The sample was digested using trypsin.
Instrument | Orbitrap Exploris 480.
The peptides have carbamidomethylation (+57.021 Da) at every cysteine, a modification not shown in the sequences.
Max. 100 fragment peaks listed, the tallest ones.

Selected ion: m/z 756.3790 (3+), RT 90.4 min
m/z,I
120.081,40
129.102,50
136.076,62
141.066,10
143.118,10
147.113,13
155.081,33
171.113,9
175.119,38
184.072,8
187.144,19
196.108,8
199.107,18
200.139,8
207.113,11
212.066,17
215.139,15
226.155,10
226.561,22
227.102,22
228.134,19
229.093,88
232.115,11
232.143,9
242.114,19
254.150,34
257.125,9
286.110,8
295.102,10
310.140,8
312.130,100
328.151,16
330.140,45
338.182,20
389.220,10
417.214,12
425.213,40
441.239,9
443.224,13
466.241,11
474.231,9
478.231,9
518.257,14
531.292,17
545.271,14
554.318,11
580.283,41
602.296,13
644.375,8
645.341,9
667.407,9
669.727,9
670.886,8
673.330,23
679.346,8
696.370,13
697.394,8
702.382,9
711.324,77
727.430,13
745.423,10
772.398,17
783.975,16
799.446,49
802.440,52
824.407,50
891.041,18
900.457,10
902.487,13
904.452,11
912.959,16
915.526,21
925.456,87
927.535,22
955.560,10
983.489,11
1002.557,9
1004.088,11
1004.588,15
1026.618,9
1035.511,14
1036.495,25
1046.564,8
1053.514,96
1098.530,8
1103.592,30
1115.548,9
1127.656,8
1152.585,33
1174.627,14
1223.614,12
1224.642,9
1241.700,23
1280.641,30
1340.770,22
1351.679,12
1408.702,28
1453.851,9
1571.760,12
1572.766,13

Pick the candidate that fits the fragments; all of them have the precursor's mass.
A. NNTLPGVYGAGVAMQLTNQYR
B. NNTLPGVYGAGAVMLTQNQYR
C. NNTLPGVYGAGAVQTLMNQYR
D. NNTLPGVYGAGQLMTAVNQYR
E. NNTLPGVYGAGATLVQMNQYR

C. Per candidate, the matched b and y ions number 15 for A, 17 for B, 20 for C, 15 for D and 17 for E.

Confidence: very strong
Peak labels: Y immonium 136.076 | AV-CO internal 143.118 | PG internal 155.081 | AV internal 171.113 | y1 175.119 | TL-CO internal 187.144 | VQ-CO internal 200.139 | b2-NH3 212.066 | TL internal 215.139 | VQ internal 228.134 | b2 229.093 | PGV internal 254.150 | GAGA internal 257.125 | b3-H2O 312.130 | b3 330.140 | y2 338.182 | PGVY internal 417.214 | b4-H2O 425.213 | b4 443.224 | y3 466.241 | PGVYG internal 474.231 | y8-H2O^2+ 518.257 | PGVYGA internal 545.271 | y4 580.283 | b7-NH3 679.346 | b7 696.370 | y5 711.324 | y6 824.407 | y17^2+ 912.959 | y7 925.456 | y8-H2O 1035.511 | y8-NH3 1036.495 | y8 1053.514 | b12-NH3 1098.530 | b12 1115.548 | y9 1152.585 | y10 1223.614 | y11 1280.641 | y12 1351.679 | y13 1408.702 | y14 1571.760 | y14 13C 1572.766
Looks chimeric with: HAKLEDGINLAGMLGTIGEIGR, 3+, precursor 755.74. Ions: y5 531.292 | y6 644.375 | y7 745.423 | y8 802.440 | y9 915.526 | y10 1046.564 | y11 1103.592 | y12 1174.627